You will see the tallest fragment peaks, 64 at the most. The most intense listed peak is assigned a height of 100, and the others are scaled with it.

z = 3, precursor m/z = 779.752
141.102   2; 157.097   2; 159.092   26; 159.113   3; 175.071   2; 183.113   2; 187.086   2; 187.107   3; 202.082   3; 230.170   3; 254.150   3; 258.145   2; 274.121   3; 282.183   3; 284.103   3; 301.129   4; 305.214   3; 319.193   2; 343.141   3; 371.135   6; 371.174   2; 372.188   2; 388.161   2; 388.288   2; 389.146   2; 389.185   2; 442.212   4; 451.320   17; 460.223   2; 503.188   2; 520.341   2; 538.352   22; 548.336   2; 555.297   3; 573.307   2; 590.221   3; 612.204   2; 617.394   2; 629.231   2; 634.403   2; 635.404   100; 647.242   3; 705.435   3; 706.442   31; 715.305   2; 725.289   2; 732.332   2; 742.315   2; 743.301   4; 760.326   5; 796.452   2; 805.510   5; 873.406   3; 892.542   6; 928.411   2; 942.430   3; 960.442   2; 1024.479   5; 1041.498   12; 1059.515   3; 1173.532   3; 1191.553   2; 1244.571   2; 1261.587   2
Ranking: {"DSWNSGIISVMAALSVAPSK[TMTpro]": 0.99}
PTMs: a TMTpro tag on K20
Elemental formula: C97[13C]7H170N24[15N]2O32S
Explained intensity: 83%
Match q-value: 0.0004
Peak annotations: 159.092 -> imm W | 159.113 -> int. SV-CO | 175.071 -> a2 | 187.107 -> int. SV | 202.082 -> int. NS | 258.145 -> int. SGI | 274.121 -> int. SW | 301.129 -> int. WN | 305.214 -> intact tag | 371.135 -> b3-H2O | 372.188 -> int. NSGI | 388.161 -> int. SWN | 389.146 -> b3 | 389.185 -> int. SVMA | 451.320 -> y1 | 503.188 -> b4 | 520.341 -> y2-H2O | 538.352 -> y2 | 590.221 -> b5 | 617.394 -> y3-H2O | 629.231 -> b6-H2O | 635.404 -> y3 | 647.242 -> b6 | 706.442 -> y4 | 732.332 -> a7 | 742.315 -> b7-H2O | 743.301 -> b7-NH3 | 760.326 -> b7 | 805.510 -> y5 | 873.406 -> b8 | 892.542 -> y6 | 942.430 -> b9-H2O | 960.442 -> b9 | 1041.498 -> b10-H2O | 1059.515 -> b10 | 1173.532 -> b11-NH3 | 1244.571 -> b12-NH3 | 1261.587 -> b12

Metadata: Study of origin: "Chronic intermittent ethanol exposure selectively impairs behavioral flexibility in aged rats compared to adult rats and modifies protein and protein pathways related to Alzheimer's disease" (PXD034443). organism=Rattus norvegicus. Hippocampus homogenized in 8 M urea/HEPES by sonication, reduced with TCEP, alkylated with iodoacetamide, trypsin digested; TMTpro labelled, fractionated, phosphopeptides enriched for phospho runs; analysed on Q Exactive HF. Sample details: material: hippocampus; time: young adult (8 weeks old at start); tmt mix: ethanol gavage and water gavage rats; fraction: 17. The peptides come from proteins digested with trypsin. Which instrument? Q Exactive HF.